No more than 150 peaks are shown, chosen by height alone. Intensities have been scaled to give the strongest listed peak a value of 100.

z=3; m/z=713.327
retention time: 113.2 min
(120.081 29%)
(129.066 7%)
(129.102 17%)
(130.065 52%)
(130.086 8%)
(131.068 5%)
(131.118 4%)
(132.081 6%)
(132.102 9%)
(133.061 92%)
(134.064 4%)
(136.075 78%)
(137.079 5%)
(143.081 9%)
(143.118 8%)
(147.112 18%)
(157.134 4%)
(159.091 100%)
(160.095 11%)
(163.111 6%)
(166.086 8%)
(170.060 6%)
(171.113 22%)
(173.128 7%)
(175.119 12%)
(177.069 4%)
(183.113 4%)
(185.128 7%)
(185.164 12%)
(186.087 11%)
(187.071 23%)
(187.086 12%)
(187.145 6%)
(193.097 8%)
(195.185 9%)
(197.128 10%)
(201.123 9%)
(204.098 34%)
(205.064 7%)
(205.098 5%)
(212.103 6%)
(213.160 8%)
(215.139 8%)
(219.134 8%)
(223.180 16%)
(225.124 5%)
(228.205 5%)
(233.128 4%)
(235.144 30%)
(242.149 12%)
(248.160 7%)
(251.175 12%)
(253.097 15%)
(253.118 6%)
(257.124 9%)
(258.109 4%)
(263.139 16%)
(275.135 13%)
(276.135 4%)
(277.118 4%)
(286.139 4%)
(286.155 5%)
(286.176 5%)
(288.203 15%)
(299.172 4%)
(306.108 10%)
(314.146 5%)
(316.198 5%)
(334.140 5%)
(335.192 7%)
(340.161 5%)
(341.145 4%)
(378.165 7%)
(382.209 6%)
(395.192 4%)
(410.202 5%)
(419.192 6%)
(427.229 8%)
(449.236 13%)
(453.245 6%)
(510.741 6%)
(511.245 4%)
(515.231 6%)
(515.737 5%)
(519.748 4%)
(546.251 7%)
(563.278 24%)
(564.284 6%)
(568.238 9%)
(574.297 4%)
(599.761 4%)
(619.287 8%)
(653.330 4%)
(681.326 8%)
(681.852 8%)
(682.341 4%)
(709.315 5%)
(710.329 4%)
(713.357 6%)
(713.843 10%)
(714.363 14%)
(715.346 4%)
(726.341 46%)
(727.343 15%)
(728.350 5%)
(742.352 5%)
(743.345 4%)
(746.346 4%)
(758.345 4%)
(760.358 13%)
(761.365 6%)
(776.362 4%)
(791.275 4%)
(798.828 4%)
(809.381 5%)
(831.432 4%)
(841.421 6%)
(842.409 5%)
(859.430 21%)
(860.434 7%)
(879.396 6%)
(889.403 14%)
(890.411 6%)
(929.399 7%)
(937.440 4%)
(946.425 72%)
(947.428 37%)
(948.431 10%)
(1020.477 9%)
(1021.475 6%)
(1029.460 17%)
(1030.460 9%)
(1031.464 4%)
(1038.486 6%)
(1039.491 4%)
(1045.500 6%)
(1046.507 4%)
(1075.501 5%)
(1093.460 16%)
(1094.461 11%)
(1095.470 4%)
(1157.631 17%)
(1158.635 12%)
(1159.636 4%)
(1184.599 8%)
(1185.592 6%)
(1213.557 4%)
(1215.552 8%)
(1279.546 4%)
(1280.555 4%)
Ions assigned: y(1) +K 147.112; y(2) +T 248.160; y(3) +S 335.192; y(4) +N 449.236; y(4)++ 225.124; y(5) +N 563.278; y(6) +Y 726.341; y(7) +Y 889.403; y(8) +G 946.425; y(9) +M(+15.99) 1093.460; y(10) +W 1279.546; b(2) +LG 171.113; b(3) +A 242.149; b(4) +G 299.172; b(5) +Q 427.229; b(6) +F 574.297; b(8) +GE 760.358; b(9) +V 859.430; b(10) +W 1045.500; y(1)-H2O 129.102; y(1)-NH3 130.086; y(5)-NH3 546.251; y(6)-NH3 709.315; y(8)-NH3 929.399; y(9)-CH4SO 1029.460; b(5)-NH3 410.202; b(8)-H2O 742.352; b(9)-H2O 841.421; b(9)-NH3 842.409; a(2) 143.118; a(9) 831.432; internal GA 129.066; internal M(+15.99)G-CO 177.069; internal GQ 186.087; internal GE 187.071; internal M(+15.99)G 205.064; internal FG 205.098; internal AGQ 257.124; internal QF 276.135; internal GEV 286.139; internal VW 286.155; internal GAGQ 314.146; internal FGE 334.140; immonium F 120.081; immonium Y 136.075; immonium W 159.091; immonium Y 13C 137.079; immonium W 13C 160.095; y(5) 13C 564.284; y(6) 13C 727.343; y(6) 13C2 728.350; b(8) 13C 761.365; b(9) 13C 860.434; y(7) 13C 890.411; y(8) 13C 947.428; y(8) 13C2 948.431; y(9)-CH4SO 13C 1030.460; y(9)-CH4SO 13C2 1031.464; b(10) 13C 1046.507; y(9) 13C 1094.461; y(9) 13C2 1095.470; y(10) 13C 1280.555
Matches: {"LGAGQFGEVWM(+15.99)GYYNNSTK": "99%"}
Formula: C96H136N24O30S | Calculated mass: 2136.9575 Da | From protein: Tyrosine-protein kinase Lyn (LYN, P07948) | Protein positions: 253-271 | Measured neutral mass: 2136.959 Da | Residues the ladder does not order: L1-G2, G7-E8

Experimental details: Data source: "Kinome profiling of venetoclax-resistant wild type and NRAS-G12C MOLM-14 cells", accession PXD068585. Source species: Homo sapiens. The sample: strain: MOLM-14; material: cells; genotype: NRAS G12C; extract: multiplexed kinase inhibitor bead enrichment. Proteolytic enzyme: trypsin. Instrument = Q Exactive HF; fragmentation = HCD.